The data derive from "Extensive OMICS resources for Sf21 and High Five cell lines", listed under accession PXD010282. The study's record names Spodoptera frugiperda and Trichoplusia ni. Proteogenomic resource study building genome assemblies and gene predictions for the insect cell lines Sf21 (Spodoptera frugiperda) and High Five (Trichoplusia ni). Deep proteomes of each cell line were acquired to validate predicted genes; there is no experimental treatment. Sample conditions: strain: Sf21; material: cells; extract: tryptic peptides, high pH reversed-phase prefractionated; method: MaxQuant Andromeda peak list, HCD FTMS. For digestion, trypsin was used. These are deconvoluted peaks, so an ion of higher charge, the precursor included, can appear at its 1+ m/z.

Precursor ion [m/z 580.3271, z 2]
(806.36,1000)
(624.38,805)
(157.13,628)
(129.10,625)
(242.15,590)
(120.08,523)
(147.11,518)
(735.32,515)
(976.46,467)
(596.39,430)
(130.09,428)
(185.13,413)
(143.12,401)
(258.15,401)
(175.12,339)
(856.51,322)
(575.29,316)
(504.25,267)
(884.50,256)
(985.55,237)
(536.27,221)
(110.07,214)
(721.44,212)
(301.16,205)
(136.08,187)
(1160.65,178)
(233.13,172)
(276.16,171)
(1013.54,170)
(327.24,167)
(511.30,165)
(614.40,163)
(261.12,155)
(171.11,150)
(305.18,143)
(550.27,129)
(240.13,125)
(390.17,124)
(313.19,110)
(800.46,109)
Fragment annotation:
m/z 147.11: y(1)
m/z 276.16: y(2)
m/z 536.27: y(4)
m/z 301.16: b(3)
m/z 511.30: b(5)
m/z 624.38: b(6)
m/z 721.44: b(7)
m/z 884.50: b(8)
m/z 1013.54: b(9)
m/z 129.10: y(1)-H2O
m/z 130.09: y(1)-NH3
m/z 258.15: y(2)-H2O
m/z 596.39: a(6)
m/z 856.51: a(8)
m/z 985.55: a(9)
m/z 390.17: int. PYE
m/z 136.08: imm(Y)
Proposed peptides:
1. GSRPLLPYEK (99%)
Elemental formula: C53H86N14O15 | Calculated monoisotopic mass: 1158.6397 Da | Explained intensity: 43% | Backbone bonds with an ion: 6 of 9 | Residues the ladder does not order: G1-R3, P4-L5